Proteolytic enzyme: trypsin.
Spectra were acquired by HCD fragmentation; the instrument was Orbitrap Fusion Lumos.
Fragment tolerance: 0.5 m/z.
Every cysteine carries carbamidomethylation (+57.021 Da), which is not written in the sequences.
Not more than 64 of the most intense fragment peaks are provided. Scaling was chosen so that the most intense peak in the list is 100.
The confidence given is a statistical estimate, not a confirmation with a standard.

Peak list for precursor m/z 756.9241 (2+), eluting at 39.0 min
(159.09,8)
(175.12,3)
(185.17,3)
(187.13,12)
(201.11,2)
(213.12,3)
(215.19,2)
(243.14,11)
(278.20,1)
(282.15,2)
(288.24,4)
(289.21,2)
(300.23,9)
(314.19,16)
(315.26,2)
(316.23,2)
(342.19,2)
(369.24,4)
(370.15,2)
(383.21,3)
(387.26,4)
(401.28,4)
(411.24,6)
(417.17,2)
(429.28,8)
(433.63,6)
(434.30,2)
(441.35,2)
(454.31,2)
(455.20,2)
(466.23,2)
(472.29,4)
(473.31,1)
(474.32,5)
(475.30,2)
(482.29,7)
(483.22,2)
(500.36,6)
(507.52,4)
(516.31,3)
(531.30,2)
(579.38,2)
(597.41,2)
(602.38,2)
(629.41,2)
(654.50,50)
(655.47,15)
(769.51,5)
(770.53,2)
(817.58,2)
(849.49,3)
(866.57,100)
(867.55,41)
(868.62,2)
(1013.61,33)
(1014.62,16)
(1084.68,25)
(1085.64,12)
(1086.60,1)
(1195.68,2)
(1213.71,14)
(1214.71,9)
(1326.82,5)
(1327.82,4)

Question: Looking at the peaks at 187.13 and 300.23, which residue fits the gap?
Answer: Peak-to-peak difference 113.10; matches leucine or isoleucine (L/I), residue mass 113.08.

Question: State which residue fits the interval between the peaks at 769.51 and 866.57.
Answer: Observed difference: 97.06. Matching residue: proline (P). Residue mass: 97.05.

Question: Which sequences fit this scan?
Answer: SVLEAFPDGPVIIR
Chance of being right: 99%

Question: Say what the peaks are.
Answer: 159.09 -> a2+; 175.12 -> y1+; 187.13 -> b2+; 282.15 -> b3-H2O+; 288.24 -> y2+; 300.23 -> b3+; 411.24 -> b4-H2O+; 429.28 -> b4+; 472.29 -> a5+; 482.29 -> b5-H2O+; 483.22 -> b5-H2O+ isotope; 507.52 -> y9++; 579.38 -> y5-H2O+; 597.41 -> y5+; 629.41 -> b6-H2O+; 654.50 -> y6+; 655.47 -> y6+ isotope; 769.51 -> y7+; 770.53 -> y7+ isotope; 849.49 -> y8-NH3+; 866.57 -> y8+; 867.55 -> y8+ isotope; 1013.61 -> y9+; 1014.62 -> y9+ isotope; 1084.68 -> y10+; 1085.64 -> y10+ isotope; 1195.68 -> y11-H2O+; 1213.71 -> y11+; 1214.71 -> y11+ isotope; 1326.82 -> y12+; 1327.82 -> y12+ isotope

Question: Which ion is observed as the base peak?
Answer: Ion y8+ is the peak at m/z 866.57: the last 8 residues (PDGPVIIR), charge 1+.